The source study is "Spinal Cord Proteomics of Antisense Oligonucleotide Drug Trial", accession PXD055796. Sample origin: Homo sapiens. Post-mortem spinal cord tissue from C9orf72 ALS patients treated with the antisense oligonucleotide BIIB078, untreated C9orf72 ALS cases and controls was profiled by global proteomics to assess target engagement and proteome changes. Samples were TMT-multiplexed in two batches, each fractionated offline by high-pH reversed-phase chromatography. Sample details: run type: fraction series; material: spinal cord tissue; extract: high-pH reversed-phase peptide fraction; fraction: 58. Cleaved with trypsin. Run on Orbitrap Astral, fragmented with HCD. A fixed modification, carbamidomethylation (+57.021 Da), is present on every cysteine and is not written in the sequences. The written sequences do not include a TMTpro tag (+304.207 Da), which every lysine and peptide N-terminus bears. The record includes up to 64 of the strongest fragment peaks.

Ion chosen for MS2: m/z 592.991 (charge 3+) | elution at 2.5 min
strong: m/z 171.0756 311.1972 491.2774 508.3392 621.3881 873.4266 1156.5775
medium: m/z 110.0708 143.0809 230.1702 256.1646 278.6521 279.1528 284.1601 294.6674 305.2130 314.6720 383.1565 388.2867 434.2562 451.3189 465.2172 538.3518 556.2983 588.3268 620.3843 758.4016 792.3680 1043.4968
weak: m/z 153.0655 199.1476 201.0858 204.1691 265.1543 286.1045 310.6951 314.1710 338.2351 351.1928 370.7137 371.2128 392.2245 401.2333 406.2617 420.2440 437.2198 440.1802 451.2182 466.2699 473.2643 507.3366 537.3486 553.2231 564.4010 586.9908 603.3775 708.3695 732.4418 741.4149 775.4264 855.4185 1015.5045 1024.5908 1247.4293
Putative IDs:
  EGPP[Oxidation]GDP[Oxidation]GLP[Oxidation]GK (75%)
Ions assigned: y3 621.3881; y3++ 311.1972; b6 873.4266; b9 1156.5775; b2 491.2774; y2 508.3392; P[Oxidation]G internal 171.0756; y1 451.3189; b1 434.2562; b8 1043.4968; P[Oxidation]G-CO internal 143.0809; PP[Oxidation]GD internal 383.1565; b5 758.4016; P[Oxidation]GL internal 284.1601; cleaved tag 305.2130; b3 588.3268; b2-H2O 473.2643; b6-H2O 855.4185; P[Oxidation]GD internal 286.1045; y3-H2O 603.3775; a1 406.2617; a8 1015.5045; prec-H2O+++ 586.9908; PP[Oxidation]GDP[Oxidation]G internal 553.2231